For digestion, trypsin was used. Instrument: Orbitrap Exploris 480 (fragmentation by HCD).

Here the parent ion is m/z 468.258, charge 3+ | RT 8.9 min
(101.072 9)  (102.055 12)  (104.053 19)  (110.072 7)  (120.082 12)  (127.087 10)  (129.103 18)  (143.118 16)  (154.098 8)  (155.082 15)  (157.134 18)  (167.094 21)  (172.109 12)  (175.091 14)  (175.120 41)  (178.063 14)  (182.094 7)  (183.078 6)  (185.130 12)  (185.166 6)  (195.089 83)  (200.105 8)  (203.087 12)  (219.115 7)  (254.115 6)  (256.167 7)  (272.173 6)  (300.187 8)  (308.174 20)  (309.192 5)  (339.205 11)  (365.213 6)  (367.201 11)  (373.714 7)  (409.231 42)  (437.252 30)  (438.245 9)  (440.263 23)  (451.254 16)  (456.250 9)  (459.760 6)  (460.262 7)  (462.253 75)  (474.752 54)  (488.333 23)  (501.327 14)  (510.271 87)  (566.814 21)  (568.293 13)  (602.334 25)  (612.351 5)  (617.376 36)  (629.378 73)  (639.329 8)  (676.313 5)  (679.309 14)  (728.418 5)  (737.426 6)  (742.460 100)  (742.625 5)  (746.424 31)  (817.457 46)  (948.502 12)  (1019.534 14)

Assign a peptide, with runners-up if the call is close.
QAALAMAEEGKKR
Confidence: 0.99

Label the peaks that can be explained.
510.271 (y9^2+); 462.253 (parent-H2O^3+); 474.752 (y8^2+); 817.457 (y7); 409.231 (y7^2+); 175.120 (y1); 617.376 (y5); 746.424 (y6); 437.252 (b5-H2O); 602.334 (y11^2+); 488.333 (y4); 566.814 (y10^2+); 104.053 (imm(M)); 157.134 (internal AL-CO); 175.091 (internal AM-CO); 1019.534 (y9); 568.293 (b6-H2O); 948.502 (y8); 102.055 (imm(E)); 185.130 (internal AL); 172.109 (a2); 203.087 (internal AM); 367.201 (b4-NH3); 101.072 (a1); 639.329 (b7-H2O); 200.105 (b2); 300.187 (y5-H2O^2+); 182.094 (b2-H2O); 373.714 (y6^2+); 256.167 (internal AAL); 183.078 (b2-NH3); 254.115 (b3-NH3); 309.192 (y5^2+)

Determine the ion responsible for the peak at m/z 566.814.
m/z 566.814 is identified as y10^2+, representing the last 10 residues (LAMAEEGKKR), charge 2+.